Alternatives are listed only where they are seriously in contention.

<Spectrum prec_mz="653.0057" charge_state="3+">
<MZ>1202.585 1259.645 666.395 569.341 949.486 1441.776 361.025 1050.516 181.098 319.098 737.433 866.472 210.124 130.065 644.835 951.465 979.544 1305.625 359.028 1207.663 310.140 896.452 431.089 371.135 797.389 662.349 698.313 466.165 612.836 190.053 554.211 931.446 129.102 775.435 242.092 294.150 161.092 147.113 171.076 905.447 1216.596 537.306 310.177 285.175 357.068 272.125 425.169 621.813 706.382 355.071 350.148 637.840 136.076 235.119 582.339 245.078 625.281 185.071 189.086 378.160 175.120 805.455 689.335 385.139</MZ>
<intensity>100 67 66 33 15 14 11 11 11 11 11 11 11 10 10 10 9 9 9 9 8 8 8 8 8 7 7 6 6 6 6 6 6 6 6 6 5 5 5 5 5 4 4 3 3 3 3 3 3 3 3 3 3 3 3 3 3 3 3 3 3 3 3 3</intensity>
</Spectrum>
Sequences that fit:
* TSTPEPHDLLEAPPLSPR (99%)
Modifications: none
Chemical formula: C86H137N23O29
Calculated mass: 1955.9953 Da
Error: +0.0 ppm
Share of listed intensity explained: 44%
From protein: Nascent polypeptide-associated complex subunit alpha, muscle-specific form (LOC113493706, A0A7E5VGX9)
Observed mass: 1955.995 Da
Order not shown by the fragments: T1-S2, T3-E5, P6-H7, D8-L9, P14-P17
Ion assignments: 161.092 a(2) | 171.076 b(2)-H2O | 175.120 y(1) | 189.086 b(2) | 235.119 int. PH | 272.125 b(3)-H2O | 285.175 y(5)^2+ | 350.148 int. PHD | 569.341 y(5) | 666.395 y(6) | 737.433 y(7) | 866.472 y(8) | 979.544 y(9) | 1202.585 b(11)-H2O | 1207.663 y(11) | 1441.776 y(13)

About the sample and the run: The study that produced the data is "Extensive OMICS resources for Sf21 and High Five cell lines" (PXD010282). The study covers Spodoptera frugiperda and Trichoplusia ni. The sample: strain: High Five; material: cells; extract: tryptic peptides, high pH reversed-phase prefractionated; method: MaxQuant Andromeda peak list, HCD FTMS. The proteins underwent trypsin digestion. Multiply charged fragments may be listed at their singly charged m/z, since the data were charge-deconvoluted.